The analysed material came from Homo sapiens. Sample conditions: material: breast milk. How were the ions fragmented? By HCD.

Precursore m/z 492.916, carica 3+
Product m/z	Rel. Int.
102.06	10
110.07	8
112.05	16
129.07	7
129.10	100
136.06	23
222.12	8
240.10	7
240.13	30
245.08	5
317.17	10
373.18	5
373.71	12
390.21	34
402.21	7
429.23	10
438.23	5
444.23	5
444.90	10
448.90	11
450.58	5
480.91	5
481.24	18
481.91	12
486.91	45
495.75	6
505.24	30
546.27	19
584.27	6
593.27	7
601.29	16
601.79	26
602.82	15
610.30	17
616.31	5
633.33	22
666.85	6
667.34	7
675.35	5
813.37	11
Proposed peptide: EKQTDEIKDTRN, probability 0.99
Calculated monoisotopic mass: 1475.7216 Da
Share of listed intensity explained: 52%
Organism: Homo sapiens
Ions assigned:
| m/z | ion |
|---|---|
| 390.21 | y3 |
| 505.24 | y4 |
| 633.33 | y5 |
| 317.17 | y5²⁺ |
| 373.71 | y6²⁺ |
| 438.23 | y7²⁺ |
| 495.75 | y8²⁺ |
| 546.27 | y9²⁺ |
| 610.30 | y10²⁺ |
| 373.18 | y3-NH3 |
| 616.31 | y5-NH3 |
| 429.23 | y7-H2O²⁺ |
| 601.29 | y10-H2O²⁺ |
| 601.79 | y10-NH3²⁺ |
| 240.13 | b2-H2O |
| 584.27 | b5-H2O |
| 102.06 | a1 |
| 486.91 | parent-H2O³⁺ |
| 245.08 | DE internal |